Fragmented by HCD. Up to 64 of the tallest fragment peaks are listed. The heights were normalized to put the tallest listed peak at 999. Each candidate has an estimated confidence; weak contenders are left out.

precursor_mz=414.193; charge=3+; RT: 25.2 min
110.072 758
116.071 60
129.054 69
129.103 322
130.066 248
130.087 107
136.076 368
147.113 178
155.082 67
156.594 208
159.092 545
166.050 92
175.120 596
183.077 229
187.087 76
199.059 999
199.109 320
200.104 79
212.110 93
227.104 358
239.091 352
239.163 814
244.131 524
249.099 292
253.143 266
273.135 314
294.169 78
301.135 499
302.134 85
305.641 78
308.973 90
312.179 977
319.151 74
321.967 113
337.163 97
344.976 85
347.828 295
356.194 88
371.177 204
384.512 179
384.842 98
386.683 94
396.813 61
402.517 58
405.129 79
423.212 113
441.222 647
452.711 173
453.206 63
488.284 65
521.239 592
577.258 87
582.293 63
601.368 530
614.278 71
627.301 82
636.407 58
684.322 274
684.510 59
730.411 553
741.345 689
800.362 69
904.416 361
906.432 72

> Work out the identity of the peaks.
110.07 immonium H | 136.08 immonium Y | 156.59 y2²⁺ | 159.09 immonium W | 175.12 y1 | 183.08 b2-NH3 | 200.10 b2 | 212.11 y3-H2O²⁺ | 294.17 y2-H2O | 305.64 y4-NH3²⁺ | 312.18 y2 | 319.15 b3-H2O | 337.16 b3 | 347.83 y8³⁺ | 371.18 y6²⁺ | 423.21 y3-H2O | 441.22 y3 | 452.71 y7²⁺ | 521.24 y8²⁺ | 614.28 b6 | 627.30 y4 | 684.32 y5 | 741.35 y6 | 800.36 b7 | 904.42 y7

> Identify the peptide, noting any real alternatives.
AQHYGGWEHR
P(correct): 0.99